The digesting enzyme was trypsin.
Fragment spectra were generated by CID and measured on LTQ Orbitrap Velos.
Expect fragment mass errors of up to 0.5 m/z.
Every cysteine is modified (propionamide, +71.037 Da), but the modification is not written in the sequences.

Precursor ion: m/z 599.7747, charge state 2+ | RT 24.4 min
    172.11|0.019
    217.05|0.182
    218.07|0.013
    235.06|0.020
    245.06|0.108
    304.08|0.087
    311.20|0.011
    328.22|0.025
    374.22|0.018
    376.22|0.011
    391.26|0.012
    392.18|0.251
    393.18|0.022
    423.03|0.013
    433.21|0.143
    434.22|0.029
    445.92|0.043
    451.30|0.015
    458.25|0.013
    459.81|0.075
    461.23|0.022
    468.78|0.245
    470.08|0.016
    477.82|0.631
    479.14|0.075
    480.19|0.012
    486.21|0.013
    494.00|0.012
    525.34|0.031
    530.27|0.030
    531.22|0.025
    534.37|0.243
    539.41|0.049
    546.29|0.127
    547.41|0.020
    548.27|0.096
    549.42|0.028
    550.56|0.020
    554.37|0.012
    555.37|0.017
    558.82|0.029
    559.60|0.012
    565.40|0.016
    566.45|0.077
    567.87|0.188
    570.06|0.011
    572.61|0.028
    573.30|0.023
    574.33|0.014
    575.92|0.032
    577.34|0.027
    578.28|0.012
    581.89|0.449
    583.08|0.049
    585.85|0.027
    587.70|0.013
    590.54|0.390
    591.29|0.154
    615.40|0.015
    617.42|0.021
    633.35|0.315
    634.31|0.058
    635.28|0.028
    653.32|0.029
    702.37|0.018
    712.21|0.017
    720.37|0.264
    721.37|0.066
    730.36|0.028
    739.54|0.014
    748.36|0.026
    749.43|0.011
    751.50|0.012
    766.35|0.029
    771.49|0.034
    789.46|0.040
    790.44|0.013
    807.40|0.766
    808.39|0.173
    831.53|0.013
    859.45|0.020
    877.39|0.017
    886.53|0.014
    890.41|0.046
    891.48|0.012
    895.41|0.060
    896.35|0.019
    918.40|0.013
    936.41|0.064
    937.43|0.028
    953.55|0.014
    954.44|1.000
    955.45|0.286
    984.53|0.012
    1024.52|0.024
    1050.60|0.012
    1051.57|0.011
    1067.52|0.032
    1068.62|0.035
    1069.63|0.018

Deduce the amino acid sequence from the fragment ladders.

Precursor m/z 599.7747, charge 2+, neutral mass 1197.535 Da.

y series, reading in from the C-terminus, initial value water plus a proton (19.018):
y2 304.08: +285.06 = tentatively E + R, or V + W, order unknown
y3 433.21: +129.13 = E
y4 546.29: +113.08 = L/I
y5 633.35: +87.06 = S
y6 720.37: +87.02 = S
y7 807.40: +87.03 = S
y8 954.44: +147.04 = perhaps F, or M(+15.99)
y9 1067.52: +113.08 = L/I
MH+ exceeds the last y ion by 131.02, corresponding to M

b series | from N-terminus | start H+ (1.007):
b2 245.06: +244.05 = tentatively D + E, or F + P, or L/I + M, or M(+15.99) + P, order unknown
b3 392.18: +147.12 = perhaps F, or M(+15.99)
b4 479.14: +86.96 = S
b ion 653.32: +174.18 = perhaps C(+71.04), or S + S
b ion 766.35: +113.03 = L/I
b ion 895.41: +129.06 = E
b ion 1024.52: +129.11 = E
Last b ion to MH+ minus water: 156.01 = R

That gives ML[gap 147.12]SSSLEER; these steps do not settle the rest. Read L as L or I.

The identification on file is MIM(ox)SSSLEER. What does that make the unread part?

147.12 = M(ox) (calculated 147.035)
Calculated mass 1197.537 Da; observed 1197.535 Da.

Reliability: 99%
Annotation:
a2: 217.05
b2: 245.06
y2: 304.08
b3: 392.18
b3 M+1: 393.18
y3: 433.21
y3 M+1: 434.22
b4-H2O: 461.23
y8-H2O²⁺: 468.78
y8²⁺: 477.82
b4: 479.14
b4 M+1: 480.19
y9²⁺: 534.37
y4: 546.29
y4 M+1: 547.41
b5-H2O: 548.27
b5-H2O M+1: 549.42
precursor-H2O²⁺: 590.54
y5: 633.35
y5 M+1: 634.31
b6: 653.32
y6: 720.37
y6 M+1: 721.37
b7-H2O: 748.36
b7-H2O M+1: 749.43
b7: 766.35
y7-H2O: 789.46
y7-H2O M+1: 790.44
y7: 807.40
y7 M+1: 808.39
b8: 895.41
b8 M+1: 896.35
y8-H2O: 936.41
y8: 954.44
y8 M+1: 955.45
b9: 1024.52
y9: 1067.52